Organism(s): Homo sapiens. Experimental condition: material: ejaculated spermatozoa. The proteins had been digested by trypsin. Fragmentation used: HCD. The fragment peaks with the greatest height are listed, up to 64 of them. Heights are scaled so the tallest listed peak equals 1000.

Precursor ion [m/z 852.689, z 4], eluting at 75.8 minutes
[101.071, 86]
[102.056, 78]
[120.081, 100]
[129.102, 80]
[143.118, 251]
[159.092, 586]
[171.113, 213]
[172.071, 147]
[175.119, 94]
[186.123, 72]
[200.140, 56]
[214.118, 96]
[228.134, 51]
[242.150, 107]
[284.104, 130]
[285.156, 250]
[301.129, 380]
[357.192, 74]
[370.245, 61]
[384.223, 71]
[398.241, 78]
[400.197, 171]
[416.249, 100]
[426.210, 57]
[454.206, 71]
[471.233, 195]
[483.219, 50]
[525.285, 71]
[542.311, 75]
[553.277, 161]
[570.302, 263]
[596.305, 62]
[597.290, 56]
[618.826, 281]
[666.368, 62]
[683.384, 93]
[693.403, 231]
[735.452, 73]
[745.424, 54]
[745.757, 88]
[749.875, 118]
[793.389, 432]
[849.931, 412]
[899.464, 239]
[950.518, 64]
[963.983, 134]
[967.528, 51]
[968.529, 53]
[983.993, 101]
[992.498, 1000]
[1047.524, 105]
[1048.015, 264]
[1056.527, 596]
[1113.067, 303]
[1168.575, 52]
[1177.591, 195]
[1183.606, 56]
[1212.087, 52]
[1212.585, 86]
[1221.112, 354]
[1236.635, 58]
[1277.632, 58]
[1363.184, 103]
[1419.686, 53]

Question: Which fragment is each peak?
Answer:
175.12,y1 +R
693.40,y5
1236.64,y10
618.83,y10(2+)
749.88,y12(2+) +FD
793.39,y13(2+) +S
849.93,y14(2+) +L
899.46,y15(2+) +V
963.98,y16(2+) +E
992.50,y17(2+) +G
1056.53,y18(2+) +Q
1113.07,y19(2+) +I
1177.59,y20(2+) +E
1221.11,y21(2+) +S
1363.18,y24(2+) +GNL
171.11,b2 +AV
357.19,b3 +W
471.23,b4 +N
570.30,b5 +V
683.38,b6 +L
967.53,b9 +GNL
1183.61,b11 +SE
983.99,y17-NH3(2+)
1047.52,y18-H2O(2+)
1048.02,y18-NH3(2+)
1168.58,y20-H2O(2+)
1212.59,y21-NH3(2+)
454.21,b4-NH3
553.28,b5-NH3
143.12,a2
542.31,a5
172.07,int. GN
186.12,int. NV-CO
200.14,int. NL-CO
214.12,int. NV
228.13,int. NL
242.15,int. IQ
285.16,int. LGN
301.13,int. WN
384.22,int. NVLG
398.24,int. LGNL
400.20,int. VWN
101.07,immonium Q
102.06,immonium E
120.08,immonium F
159.09,immonium W
968.53,b9+i

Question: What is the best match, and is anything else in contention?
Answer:
1. AVWNVLGNLSEIQGEVLSFDGNRTDKNYIR	high

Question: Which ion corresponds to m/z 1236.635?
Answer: The annotation at m/z 1236.635 is y10, which stands for the last 10 residues (GNRTDKNYIR), charge 1+.

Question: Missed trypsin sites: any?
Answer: Cleavage did not occur after R23 and K26; the total is 2.

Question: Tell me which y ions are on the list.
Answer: y1, y5, y10, y12, y13, y14, y15, y16, y17, y18, y19, y20, y21 and y24.

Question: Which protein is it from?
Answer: BAG family molecular chaperone regulator 5 (BAG5, Q9UL15), residues 368 to 397.